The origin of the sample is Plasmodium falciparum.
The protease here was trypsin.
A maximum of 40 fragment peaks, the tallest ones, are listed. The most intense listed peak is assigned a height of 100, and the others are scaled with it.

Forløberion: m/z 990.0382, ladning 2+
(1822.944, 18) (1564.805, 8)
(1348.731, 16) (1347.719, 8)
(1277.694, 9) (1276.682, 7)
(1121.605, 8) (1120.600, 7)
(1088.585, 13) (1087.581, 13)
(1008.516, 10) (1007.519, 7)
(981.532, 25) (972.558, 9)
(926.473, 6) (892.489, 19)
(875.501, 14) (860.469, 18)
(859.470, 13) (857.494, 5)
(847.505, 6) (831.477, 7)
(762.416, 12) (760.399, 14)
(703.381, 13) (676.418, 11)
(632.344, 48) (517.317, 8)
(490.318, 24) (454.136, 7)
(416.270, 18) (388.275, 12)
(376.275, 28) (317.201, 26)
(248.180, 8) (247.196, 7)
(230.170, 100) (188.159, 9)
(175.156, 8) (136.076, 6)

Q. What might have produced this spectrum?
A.
1) [TMT6plex]-SVTDAGVIDSQ[Deamidated]SVNK[TMT6plex] | almost certain, 98%

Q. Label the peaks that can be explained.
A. 376.275 = y1; 490.318 = y2; 676.418 = y4; 892.489 = y6; 1007.519 = y7; 1120.600 = y8; 1276.682 = y10; 1347.719 = y11; 317.201 = b1; 416.270 = b2; 517.317 = b3; 632.344 = b4; 703.381 = b5; 760.399 = b6; 859.470 = b7; 972.558 = b8; 1087.581 = b9; 388.275 = a2; 831.477 = a7; 981.532 = p-NH3++; 230.170 = whole tag; 1088.585 = b9 13C; 1121.605 = y8 13C; 1277.694 = y10 13C

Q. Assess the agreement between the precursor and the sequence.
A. The calculated m/z equals 990.0385; accordingly, the error equals -0.3 ppm.

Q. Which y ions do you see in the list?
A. y1, y2, y4, y6, y7, y8, y10 and y11.